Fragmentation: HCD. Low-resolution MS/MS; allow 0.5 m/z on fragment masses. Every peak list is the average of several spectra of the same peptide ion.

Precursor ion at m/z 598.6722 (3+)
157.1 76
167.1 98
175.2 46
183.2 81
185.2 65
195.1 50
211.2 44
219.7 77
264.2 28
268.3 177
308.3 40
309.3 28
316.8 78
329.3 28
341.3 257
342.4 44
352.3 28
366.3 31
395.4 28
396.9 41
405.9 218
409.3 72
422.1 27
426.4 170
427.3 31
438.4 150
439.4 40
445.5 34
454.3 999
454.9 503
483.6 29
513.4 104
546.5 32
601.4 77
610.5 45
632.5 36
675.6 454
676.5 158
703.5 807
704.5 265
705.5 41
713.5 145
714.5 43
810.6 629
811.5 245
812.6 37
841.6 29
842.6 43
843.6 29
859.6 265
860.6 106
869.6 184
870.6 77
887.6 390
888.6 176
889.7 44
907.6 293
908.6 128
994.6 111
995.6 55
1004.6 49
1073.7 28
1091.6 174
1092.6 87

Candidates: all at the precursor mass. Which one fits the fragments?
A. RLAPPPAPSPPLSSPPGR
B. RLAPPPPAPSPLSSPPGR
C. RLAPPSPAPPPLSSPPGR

Pick A, RLAPPPAPSPPLSSPPGR. Compare the matched b and y ions: 21 for A, 14 for B and 16 for C.

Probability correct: 0.99
Identified fragments:
ion	m/z
y9^2	454.3
b7	703.5
y8	810.6
a7	675.6
b9	887.6
y9	907.6
b7 iso1	704.5
b3	341.3
y8 iso1	811.5
y8^2	405.9
b9-H2O	869.6
b5^2	268.3
b9 iso1	888.6
y11	1091.6
y4	426.4
b4	438.4
y7	713.5
y9 iso1	908.6
y10	994.6
y5	513.4
y11 iso1	1092.6
b6^2	316.8
y4-NH3	409.3
y10 iso1	995.6
y1	175.2
y7 iso1	714.5
b4 iso1	439.4
b6	632.5
y11^2	546.5
y4 iso1	427.3
b7^2	352.3
y11-H2O	1073.7
y3	329.3